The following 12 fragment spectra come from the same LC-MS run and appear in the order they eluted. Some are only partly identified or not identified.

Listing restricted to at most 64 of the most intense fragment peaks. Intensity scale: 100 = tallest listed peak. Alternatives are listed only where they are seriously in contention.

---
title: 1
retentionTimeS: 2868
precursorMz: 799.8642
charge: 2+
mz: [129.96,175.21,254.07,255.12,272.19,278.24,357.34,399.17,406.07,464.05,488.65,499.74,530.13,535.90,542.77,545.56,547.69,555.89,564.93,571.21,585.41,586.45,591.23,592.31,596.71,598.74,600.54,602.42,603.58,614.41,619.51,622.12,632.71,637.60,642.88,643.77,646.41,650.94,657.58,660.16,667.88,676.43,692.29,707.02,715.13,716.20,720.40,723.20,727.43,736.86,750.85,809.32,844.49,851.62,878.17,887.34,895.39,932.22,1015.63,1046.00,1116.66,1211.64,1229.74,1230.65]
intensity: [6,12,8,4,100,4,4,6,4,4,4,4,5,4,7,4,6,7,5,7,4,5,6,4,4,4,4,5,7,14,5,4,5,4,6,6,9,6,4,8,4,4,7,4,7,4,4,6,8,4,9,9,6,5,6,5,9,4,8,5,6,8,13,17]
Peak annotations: y1 175.21, b3-H2O 254.07, y2 or b3 272.19, a4 357.34, y5-NH3 571.21, a6 586.45, b6 614.41, precursor-H3PO4 2+ 750.85, b8 844.49, y8-H3PO4 887.34, y9-H3PO4 1015.63, y10-H3PO4 1116.66, y11-H3PO4 or b12-H3PO4 1229.74
Potential peptides:
1. PSSLTKTES(ph)NSDPR (55%)
2. PSSLTKTESNS(ph)DPR (40%)
Organism: Saccharomyces cerevisiae

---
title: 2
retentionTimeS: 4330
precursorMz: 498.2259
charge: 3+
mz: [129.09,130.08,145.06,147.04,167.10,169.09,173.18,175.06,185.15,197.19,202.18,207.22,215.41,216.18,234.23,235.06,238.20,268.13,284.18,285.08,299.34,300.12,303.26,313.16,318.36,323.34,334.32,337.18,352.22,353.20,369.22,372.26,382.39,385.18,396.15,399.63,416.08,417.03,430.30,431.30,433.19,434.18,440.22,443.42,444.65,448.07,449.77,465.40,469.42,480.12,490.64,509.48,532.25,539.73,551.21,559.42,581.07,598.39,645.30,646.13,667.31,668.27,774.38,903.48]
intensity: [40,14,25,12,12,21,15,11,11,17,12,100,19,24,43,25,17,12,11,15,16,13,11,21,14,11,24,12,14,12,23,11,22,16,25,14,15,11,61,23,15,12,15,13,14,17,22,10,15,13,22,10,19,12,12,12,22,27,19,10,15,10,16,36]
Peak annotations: y1-H2O 129.09, y1 147.04, a2 207.22, y2 234.23, b3 416.08, y4 430.30, y4 13C 431.30, y6 598.39
Potential peptides:
1. SFT(ph)PSKS(ph)PAPVSK (85%)
2. SFT(ph)PS(ph)KSPAPVSK (5%)
3. S(ph)FTPSKS(ph)PAPVSK (5%)
Formula: C60H99N15O25P2
Precursor error: +9.8 ppm
Cleavages seen: 5 of 12
Organism: Saccharomyces cerevisiae
Order taken from the database: S1-T3, P4-S7, P8-A9, P10-V11

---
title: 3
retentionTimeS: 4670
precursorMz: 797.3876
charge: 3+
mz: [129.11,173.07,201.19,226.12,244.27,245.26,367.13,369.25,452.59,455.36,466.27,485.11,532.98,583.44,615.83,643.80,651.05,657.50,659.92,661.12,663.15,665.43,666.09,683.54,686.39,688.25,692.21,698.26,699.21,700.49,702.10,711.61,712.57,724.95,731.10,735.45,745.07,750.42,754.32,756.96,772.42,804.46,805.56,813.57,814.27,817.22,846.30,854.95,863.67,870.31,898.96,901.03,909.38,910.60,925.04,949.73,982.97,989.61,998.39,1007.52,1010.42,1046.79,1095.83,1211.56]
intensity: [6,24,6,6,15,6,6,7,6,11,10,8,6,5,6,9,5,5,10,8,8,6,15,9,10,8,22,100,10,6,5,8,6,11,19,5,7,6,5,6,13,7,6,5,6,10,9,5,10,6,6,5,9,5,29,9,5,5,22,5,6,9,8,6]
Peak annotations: y1-H2O 129.11, a2 173.07, b2 201.19, y2-H2O 226.12, y2 244.27, y9-H3PO4 2+ 455.36, y5 583.44, y13-H3PO4 2+ 663.15, b14-H2O 2+ 683.54, b14 2+ 692.21, y21-H3PO4 3+ or y20 3+ 698.26, y13 2+ 711.61, y21 3+ or y22-H3PO4 3+ 731.10, y15-H3PO4 2+ 756.96, y8-H3PO4 772.42, y8 870.31, y18-H3PO4 2+ 898.96, y9-H3PO4 909.38, y19-H3PO4 2+ 949.73, y19 2+ or y20-H3PO4 2+ 998.39, y9 1007.52, y10-H3PO4 1010.42, y21-H3PO4 2+ or y20 2+ 1046.79, y21 2+ 1095.83, y12-H3PO4 1211.56
Potential peptides:
1. TVPPTAVNSTLNSTHGTETAS(ph)PK (80%)
2. TVPPTAVNSTLNSTHGTET(ph)ASPK (15%)
Organism: Saccharomyces cerevisiae

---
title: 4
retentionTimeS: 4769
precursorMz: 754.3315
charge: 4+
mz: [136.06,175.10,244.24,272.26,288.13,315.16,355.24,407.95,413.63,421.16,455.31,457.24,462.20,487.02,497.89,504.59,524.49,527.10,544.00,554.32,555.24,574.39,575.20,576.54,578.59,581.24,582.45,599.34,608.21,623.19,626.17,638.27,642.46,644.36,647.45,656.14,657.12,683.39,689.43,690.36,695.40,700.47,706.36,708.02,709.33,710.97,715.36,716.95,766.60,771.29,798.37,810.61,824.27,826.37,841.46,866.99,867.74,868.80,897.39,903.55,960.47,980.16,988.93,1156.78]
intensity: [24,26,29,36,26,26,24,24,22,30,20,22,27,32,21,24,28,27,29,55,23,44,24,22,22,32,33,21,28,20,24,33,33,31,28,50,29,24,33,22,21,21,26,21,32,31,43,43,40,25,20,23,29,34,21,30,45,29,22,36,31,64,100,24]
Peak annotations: y1 175.10, y4 2+ 244.24, y4 487.02, y5 574.39, b6-H3PO4 599.34, y6 689.43, y12 2+ 716.95, y13 2+ 766.60, b8-H3PO4 771.29, y7 826.37, y15 2+ 867.74, y18 2+ 988.93, y10 1156.78
Potential peptides:
1. TSQS(ph)NVGDAVGNADSVEFNSEHDSPSKR (35%)
2. T(ph)SQSNVGDAVGNADSVEFNSEHDSPSKR (25%)
3. TS(ph)QSNVGDAVGNADSVEFNSEHDSPSKR (25%)
Organism: Saccharomyces cerevisiae

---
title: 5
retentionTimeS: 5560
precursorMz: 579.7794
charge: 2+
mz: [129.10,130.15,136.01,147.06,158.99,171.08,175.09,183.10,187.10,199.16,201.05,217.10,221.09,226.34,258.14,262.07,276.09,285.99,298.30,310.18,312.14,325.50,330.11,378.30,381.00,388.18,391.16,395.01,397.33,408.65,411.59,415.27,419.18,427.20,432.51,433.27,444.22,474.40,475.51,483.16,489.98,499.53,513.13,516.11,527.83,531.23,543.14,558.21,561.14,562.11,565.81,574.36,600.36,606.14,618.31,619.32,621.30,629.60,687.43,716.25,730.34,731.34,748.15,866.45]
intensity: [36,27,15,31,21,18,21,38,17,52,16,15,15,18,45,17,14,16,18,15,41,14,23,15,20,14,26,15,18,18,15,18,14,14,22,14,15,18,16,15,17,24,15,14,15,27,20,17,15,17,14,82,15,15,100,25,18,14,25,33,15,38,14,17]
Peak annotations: y1 175.09, b2-H2O 199.16, b2 217.10, y2 262.07, b3-H2O 312.14, b3 330.11, a4 or y7 2+ 415.27, y5-H3PO4 531.23, y6-H3PO4 618.31, y6-H3PO4 13C 619.32, y6 716.25, b7 730.34, y7-H3PO4 731.34
Potential peptides:
1. ESLISVTS(ph)SR (60%)
2. ESLISVT(ph)SSR (25%)
3. ESLISVTSS(ph)R (10%)
Organism: Saccharomyces cerevisiae

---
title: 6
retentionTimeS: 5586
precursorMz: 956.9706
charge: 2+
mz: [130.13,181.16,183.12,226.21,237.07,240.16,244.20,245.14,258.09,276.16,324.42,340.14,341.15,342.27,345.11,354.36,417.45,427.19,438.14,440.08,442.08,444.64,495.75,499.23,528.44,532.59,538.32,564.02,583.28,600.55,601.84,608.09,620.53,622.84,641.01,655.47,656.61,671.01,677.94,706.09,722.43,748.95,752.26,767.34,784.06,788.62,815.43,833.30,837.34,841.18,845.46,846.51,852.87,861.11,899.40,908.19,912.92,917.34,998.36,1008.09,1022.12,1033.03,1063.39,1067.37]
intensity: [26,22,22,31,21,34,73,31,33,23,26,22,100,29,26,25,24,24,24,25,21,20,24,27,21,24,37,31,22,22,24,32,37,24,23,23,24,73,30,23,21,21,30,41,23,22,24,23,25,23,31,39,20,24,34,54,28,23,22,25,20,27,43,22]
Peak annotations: y1-NH3 130.13, y2-H2O 226.21, y2 244.20, y3 341.15, b3 345.11, b4-NH3 427.19, y4-NH3 438.14, b5-NH3 583.28, y6 655.47, y7 752.26, b7-NH3 767.34, y16 2+ 899.40, precursor-H3PO4 2+ 908.19, b10-H3PO4 1063.39
Potential peptides:
1. DDNVRPSPIS(ph)PSINPPK (90%)
2. DDNVRPS(ph)PISPSINPPK (5%)
Formula: C79H130N23O30P
Precursor error: +9.1 ppm
Cleavages seen: 6 of 16
Organism: Saccharomyces cerevisiae
Order taken from the database: D2-N3, V4-S10, S12-N14, P16-K17

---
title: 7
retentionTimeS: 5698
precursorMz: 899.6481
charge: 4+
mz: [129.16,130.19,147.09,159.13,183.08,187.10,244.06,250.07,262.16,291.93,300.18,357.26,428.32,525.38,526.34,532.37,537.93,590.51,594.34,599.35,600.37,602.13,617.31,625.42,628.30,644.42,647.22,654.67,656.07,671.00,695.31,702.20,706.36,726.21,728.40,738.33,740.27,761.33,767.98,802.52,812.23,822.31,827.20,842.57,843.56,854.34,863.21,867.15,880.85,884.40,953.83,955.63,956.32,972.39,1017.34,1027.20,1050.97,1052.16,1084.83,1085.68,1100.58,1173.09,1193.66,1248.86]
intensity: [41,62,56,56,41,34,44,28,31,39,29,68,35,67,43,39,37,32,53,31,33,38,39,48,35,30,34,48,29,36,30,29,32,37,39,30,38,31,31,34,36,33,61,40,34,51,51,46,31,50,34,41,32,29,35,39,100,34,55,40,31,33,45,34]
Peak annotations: y1-H2O 129.16, y1 147.09, Imm-W 159.13, b4 2+ 250.07, y3 357.26, y4 428.32, y5 525.38, b6-H3PO4 628.30, b6 726.21, b7 854.34, y16 2+ 880.85, y8 884.40, y9 955.63, b18 2+ 1027.20, y19 2+ 1050.97
Potential peptides:
1. KSS(ph)DIDQVNNAEDPSRDTSGWEEADDEPAPIK (55%)
2. KS(ph)SDIDQVNNAEDPSRDTSGWEEADDEPAPIK (45%)
Organism: Saccharomyces cerevisiae

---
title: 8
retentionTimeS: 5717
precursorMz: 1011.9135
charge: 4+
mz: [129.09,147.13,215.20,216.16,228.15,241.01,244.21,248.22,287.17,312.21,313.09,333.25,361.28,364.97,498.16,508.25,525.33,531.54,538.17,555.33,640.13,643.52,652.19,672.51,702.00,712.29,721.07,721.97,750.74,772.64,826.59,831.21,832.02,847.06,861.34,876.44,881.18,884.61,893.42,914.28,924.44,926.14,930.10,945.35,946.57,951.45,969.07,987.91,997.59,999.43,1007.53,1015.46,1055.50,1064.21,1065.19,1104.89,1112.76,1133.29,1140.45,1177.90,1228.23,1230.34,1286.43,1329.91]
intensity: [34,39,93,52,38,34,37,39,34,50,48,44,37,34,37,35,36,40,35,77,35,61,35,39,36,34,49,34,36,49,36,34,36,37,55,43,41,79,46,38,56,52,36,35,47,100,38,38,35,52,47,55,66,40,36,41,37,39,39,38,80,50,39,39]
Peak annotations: y1-H2O 129.09, y1 147.13, a2 215.20, y2 248.22, y3 361.28, y4 498.16, y5 555.33, precursor-H3PO4 4+ 987.91, precursor-H2O 4+ 1007.53, y11-H3PO4 1140.45
Potential peptides:
1. ELSANDGC(cam)LNTDSDTNININDDDHYS(ph)GDDNDGHLTK (85%)
2. ELSANDGC(cam)LNTDSDTNININDDDHY(ph)SGDDNDGHLTK (5%)
Formula: C157H239N48O74PS
Precursor error: +9.3 ppm
Cleavages seen: 5 of 35
Organism: Saccharomyces cerevisiae
Order taken from the database: E1-D31

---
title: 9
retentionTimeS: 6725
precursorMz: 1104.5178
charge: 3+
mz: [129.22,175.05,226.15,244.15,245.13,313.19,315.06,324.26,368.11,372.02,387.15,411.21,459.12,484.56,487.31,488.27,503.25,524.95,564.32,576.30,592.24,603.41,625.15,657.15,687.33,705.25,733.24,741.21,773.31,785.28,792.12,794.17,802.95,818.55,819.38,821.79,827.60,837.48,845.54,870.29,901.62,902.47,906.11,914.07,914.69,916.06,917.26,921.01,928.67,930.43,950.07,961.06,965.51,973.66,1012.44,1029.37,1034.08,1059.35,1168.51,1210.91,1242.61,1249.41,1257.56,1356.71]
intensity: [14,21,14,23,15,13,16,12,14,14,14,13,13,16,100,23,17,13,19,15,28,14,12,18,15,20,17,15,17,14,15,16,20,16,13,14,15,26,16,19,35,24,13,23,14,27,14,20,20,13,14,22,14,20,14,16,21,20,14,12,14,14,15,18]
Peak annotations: y1 175.05, y4 2+ 244.15, b4 313.19, y3-H2O 372.02, y4 487.31, y4 13C 488.27, b7-H3PO4 592.24, y6 657.15, b8-H3PO4 705.25, b8-H2O 785.28, y18 2+ or y8 901.62, b29 2+ 1356.71
Potential peptides:
1. GASPS(ph)PIIISGSSSTSPSGPSSSSTNPM(ox)GIPTNR (45%)
2. GAS(ph)PSPIIISGSSSTSPSGPSSSSTNPM(ox)GIPTNR (25%)
3. GASPSPIIISGSSSTSPSGPSSSS(ph)TNPM(ox)GIPTNR (5%)
4. anything else (25%)

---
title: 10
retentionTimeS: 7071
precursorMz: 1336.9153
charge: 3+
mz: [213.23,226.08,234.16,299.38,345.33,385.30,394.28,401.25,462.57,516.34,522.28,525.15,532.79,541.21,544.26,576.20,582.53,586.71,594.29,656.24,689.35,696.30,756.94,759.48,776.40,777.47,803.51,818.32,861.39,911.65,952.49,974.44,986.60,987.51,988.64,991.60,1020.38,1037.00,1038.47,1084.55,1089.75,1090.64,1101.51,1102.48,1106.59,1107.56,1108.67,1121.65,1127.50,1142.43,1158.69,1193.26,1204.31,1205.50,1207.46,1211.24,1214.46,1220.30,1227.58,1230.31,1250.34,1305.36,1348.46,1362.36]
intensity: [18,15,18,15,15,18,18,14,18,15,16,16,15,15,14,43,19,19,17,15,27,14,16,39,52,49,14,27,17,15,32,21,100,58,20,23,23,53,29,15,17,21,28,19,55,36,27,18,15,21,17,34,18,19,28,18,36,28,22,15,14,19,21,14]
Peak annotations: y2 234.16, y6 2+ 345.33, b4 385.30, b5 522.28, y5 576.20, y6 689.35, y7 776.40, y9 986.60, y9 13C 987.51, y10-NH3 1084.55, y10 1101.51, y10 13C 1102.48, b11-H3PO4 1106.59, b11-H3PO4 13C 1107.56, y24 2+ 1211.24, b26-H3PO4 2+ 1227.58
Potential peptides:
1. SPSIHGTS(ph)LEDPDGDTEMTDGGAGSGLNEDPLSLNNNSK (35%)
2. S(ph)PSIHGTSLEDPDGDTEMTDGGAGSGLNEDPLSLNNNSK (25%)
3. SPSIHGT(ph)SLEDPDGDTEMTDGGAGSGLNEDPLSLNNNSK (20%)
4. anything else (20%)

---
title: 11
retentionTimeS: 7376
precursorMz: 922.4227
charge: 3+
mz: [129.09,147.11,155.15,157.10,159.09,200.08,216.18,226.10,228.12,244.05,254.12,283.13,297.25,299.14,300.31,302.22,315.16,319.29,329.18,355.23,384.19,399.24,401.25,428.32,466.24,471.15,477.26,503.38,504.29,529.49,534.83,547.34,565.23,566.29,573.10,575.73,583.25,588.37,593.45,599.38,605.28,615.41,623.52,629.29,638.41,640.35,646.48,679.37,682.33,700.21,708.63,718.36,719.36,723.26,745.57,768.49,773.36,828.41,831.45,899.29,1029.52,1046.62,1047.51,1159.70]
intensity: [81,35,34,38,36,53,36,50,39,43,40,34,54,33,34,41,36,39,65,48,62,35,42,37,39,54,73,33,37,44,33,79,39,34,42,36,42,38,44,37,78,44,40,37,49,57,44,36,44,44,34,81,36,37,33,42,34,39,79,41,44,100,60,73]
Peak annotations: y1-H2O 129.09, y1 147.11, y3 319.29, y5 477.26, y6 605.28, y7 718.36, y7 13C 719.36, y14 2+ 745.57, y8 831.45, y10 1046.62, y10 13C 1047.51, y11 1159.70
Potential peptides:
1. S(ph)PSHDNEAGSVDNSEISQLLQSAATK (65%)
2. SPSHDNEAGS(ph)VDNSEISQLLQSAATK (15%)
3. SPS(ph)HDNEAGSVDNSEISQLLQSAATK (10%)
Organism: Saccharomyces cerevisiae

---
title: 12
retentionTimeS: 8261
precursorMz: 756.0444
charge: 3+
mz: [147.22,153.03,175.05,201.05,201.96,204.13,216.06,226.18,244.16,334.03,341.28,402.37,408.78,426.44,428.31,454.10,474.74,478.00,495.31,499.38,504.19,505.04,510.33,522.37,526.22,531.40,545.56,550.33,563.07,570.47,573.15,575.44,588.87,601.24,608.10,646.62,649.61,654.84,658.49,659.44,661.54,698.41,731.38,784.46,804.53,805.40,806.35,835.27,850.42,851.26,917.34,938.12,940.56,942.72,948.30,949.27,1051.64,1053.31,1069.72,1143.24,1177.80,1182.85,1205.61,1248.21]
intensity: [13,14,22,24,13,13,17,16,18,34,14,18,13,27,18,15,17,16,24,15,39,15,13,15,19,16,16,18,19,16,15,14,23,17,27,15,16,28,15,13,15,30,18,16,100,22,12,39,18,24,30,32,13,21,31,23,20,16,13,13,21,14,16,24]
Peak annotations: y1 175.05, b2 201.05, y4 504.19, y4 13C 505.04, b10-H3PO4 2+ 526.22, y5-NH3 601.24, y7 804.53, y7 13C 805.40, b7 835.27, b8-H3PO4 850.42, y8 917.34, b8 948.30, b8 13C 949.27, y11 1205.61
Potential peptides:
1. LSIT(ph)PQDIISSNIGENELSR (85%)
2. LS(ph)ITPQDIISSNIGENELSR (5%)
Formula: C92H157N26O38P
Precursor error: +9.9 ppm
Cleavages seen: 8 of 19
Organism: Saccharomyces cerevisiae
Order taken from the database: L1-S2, I3-D7, S10-N12, G14-N16, E17-S19

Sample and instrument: Taxon: Saccharomyces cerevisiae. The enzyme used for digestion was trypsin. These spectra were measured on Orbitrap Fusion Lumos. Fragment m/z values are accurate only to about 0.5.